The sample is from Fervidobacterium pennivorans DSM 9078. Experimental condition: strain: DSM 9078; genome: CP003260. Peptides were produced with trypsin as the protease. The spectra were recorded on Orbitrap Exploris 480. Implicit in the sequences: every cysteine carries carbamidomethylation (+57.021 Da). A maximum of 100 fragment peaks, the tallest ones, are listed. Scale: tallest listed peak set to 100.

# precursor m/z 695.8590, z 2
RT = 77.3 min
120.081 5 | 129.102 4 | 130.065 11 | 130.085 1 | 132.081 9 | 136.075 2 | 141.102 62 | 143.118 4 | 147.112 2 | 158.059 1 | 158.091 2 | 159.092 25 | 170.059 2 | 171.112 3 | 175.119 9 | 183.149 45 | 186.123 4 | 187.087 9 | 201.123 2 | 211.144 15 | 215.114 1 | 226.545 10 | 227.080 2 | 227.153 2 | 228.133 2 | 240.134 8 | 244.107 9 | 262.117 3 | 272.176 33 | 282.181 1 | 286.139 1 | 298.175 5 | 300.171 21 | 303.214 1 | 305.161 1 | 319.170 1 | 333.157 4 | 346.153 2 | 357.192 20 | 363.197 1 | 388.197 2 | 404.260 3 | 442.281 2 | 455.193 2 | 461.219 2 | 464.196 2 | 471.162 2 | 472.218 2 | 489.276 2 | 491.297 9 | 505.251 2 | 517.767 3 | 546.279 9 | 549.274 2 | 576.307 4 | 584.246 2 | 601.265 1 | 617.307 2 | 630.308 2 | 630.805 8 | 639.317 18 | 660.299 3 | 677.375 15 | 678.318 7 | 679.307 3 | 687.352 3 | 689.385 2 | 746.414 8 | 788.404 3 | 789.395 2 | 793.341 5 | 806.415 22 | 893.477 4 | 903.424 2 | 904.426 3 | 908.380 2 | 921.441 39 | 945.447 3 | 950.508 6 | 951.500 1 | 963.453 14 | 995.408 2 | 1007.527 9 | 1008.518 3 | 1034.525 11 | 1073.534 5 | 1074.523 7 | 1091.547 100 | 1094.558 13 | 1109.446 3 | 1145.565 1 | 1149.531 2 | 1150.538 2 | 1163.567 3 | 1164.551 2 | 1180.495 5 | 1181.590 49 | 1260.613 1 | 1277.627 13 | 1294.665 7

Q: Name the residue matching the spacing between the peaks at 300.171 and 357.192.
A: For a gap of 57.021, the match is glycine (G), with residue mass 57.021.

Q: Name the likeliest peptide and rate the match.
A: IWGIDEWSTRK
How sure: confident

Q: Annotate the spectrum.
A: 129.102 = y1-18, 130.085 = y1-17, 143.118 = internal GI-28, 147.112 = y1, 159.092 = immonium W, 171.112 = internal GI, 244.107 = internal WG, 272.176 = a2, 286.139 = internal GID, 300.171 = b2, 303.214 = y2, 357.192 = b3, 404.260 = y3, 472.218 = internal WGID, 491.297 = y4, 517.767 = y8^2+, 546.279 = y9^2+, 630.308 = y10-18^2+, 630.805 = y10-17^2+, 639.317 = y10^2+, 677.375 = y5, 687.352 = prec-17^2+, 788.404 = y6-18, 789.395 = y6-17, 806.415 = y6, 903.424 = y7-18, 904.426 = y7-18 M+1, 921.441 = y7, 1034.525 = y8, 1073.534 = y9-18, 1074.523 = y9-17, 1091.547 = y9, 1277.627 = y10

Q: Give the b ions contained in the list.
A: b2 and b3.